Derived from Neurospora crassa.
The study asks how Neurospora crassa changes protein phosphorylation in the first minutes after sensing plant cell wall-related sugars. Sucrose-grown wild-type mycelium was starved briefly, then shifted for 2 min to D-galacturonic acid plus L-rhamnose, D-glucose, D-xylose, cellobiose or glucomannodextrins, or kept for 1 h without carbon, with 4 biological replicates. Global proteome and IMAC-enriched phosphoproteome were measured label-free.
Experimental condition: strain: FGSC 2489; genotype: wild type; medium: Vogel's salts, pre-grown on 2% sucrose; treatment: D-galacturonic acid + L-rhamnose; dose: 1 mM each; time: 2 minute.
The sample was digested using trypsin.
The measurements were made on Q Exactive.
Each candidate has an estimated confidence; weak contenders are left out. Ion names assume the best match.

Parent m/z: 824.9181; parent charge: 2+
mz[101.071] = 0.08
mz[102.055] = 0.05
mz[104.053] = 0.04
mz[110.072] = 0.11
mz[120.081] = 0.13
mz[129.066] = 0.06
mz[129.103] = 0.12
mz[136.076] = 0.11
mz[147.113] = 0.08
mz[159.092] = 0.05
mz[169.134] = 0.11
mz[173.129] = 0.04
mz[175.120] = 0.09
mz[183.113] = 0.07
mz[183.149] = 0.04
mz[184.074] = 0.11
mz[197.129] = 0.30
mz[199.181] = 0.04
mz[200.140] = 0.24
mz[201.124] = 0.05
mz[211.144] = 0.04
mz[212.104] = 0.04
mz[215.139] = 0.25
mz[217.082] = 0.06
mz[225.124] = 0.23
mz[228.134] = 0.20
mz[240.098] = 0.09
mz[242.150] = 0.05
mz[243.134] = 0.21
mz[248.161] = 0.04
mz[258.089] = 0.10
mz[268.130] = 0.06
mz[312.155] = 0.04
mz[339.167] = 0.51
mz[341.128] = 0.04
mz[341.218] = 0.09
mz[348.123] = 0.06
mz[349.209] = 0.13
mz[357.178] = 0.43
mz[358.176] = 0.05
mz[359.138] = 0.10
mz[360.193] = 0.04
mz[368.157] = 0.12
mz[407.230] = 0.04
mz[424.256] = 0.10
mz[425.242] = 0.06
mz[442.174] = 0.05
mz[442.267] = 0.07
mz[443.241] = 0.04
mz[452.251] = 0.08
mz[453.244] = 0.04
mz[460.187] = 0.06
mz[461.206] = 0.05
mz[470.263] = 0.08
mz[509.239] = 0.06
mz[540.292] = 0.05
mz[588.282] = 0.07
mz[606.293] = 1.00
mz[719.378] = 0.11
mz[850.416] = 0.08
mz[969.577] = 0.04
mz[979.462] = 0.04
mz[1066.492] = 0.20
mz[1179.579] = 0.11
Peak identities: y1 147.113; y2 248.161; y3 349.209; y4 509.239; y5 606.293; y6 719.378; y7 850.416; y8 979.462; y9 1066.492; y10 1179.579; b2 243.134; b3 357.178; b4 470.263; y1-H2O 129.103; y5-H2O 588.282; b2-H2O 225.124; b3-H2O 339.167; b4-H2O 452.251; a1 102.055; a2 215.139; a4 442.267; int. LS-CO 173.129; int. LS-H2O 183.113; int. LP-CO 183.149; int. LN-CO 200.140; int. LS 201.124; int. LP 211.144; int. SE 217.082; int. LN 228.134; int. PC[Carbamidomethyl] 258.089; int. PC[Carbamidomethyl]T-H2O 341.128; int. LNI 341.218; int. SEM 348.123; int. PC[Carbamidomethyl]T 359.138; int. PC[Carbamidomethyl]TT 460.187; int. LSEM 461.206; immonium M 104.053
Putative IDs:
1. ELNILSEMLPC[Carbamidomethyl]TTK: 99%
Chemical formula: C70H121N17O24S2
Monoisotopic mass: 1647.8212 Da
Error: +0.3 ppm
Cleavages seen: 12 of 13
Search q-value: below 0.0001
From protein: GMP synthase [glutamine-hydrolyzing] (gua-3, Q7S4T9)
Measured neutral mass: 1647.822 Da
Residues the ladder does not order: E1-L2